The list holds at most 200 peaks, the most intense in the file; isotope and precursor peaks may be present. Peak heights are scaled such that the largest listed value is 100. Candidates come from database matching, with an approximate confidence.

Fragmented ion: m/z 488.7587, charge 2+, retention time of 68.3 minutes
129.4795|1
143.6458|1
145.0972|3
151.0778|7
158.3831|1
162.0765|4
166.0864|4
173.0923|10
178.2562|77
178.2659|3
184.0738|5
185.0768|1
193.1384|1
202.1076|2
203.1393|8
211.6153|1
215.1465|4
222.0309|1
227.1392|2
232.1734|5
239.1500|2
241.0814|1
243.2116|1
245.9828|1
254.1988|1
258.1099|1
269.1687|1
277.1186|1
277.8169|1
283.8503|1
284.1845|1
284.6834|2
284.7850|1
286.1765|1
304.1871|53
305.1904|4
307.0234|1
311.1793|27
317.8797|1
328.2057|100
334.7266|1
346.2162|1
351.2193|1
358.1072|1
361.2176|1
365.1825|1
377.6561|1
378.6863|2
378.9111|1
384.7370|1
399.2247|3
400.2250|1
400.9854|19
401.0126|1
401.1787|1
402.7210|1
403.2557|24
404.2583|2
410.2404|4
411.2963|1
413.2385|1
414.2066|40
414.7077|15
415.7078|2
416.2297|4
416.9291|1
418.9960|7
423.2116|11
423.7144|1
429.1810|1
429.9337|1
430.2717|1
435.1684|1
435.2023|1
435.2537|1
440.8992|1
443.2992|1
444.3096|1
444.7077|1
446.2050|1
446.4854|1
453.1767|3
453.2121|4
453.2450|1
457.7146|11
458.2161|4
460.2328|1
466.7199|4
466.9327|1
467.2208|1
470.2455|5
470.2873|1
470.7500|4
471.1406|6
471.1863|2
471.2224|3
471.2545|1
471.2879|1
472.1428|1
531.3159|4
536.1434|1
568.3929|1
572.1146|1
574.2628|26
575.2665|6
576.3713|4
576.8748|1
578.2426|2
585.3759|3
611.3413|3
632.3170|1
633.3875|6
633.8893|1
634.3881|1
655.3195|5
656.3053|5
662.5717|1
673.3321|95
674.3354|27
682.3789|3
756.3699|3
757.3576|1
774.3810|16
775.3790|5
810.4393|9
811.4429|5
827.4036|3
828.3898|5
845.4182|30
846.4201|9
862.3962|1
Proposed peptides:
- NSPFQVTAL | 0.99
Theoretical neutral mass: 975.5025 Da; Precursor mass error: +0.3 ppm; Bond coverage: 5 of 8; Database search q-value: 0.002; Species: Homo sapiens
Peak annotations: 184.07: b2-H2O, 185.08: b2-H2O isotope, 203.14: y2, 286.18: y3-H2O, 304.19: y3, 305.19: y3 isotope, 403.26: y4, 404.26: y4 isotope, 429.18: b4-NH3, 446.21: b4, 531.32: y5, 574.26: b5, 575.27: b5 isotope, 655.32: b6-H2O, 656.31: b6-NH3, 673.33: b6, 674.34: b6 isotope, 756.37: b7-H2O, 757.36: b7-NH3, 774.38: b7, 775.38: b7 isotope, 827.40: b8-H2O, 828.39: b8-NH3, 845.42: b8, 846.42: b8 isotope

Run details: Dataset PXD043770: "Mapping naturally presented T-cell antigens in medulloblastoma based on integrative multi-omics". Sample species: Homo sapiens. Experimental condition: material: brain tumor tissue; clinical group: medulloblastoma; extract: HLA class I immunoprecipitation (W6/32). The spectra come from peptides that were not subjected to protease digestion. Recorded with CID fragmentation (instrument: Orbitrap Fusion Lumos).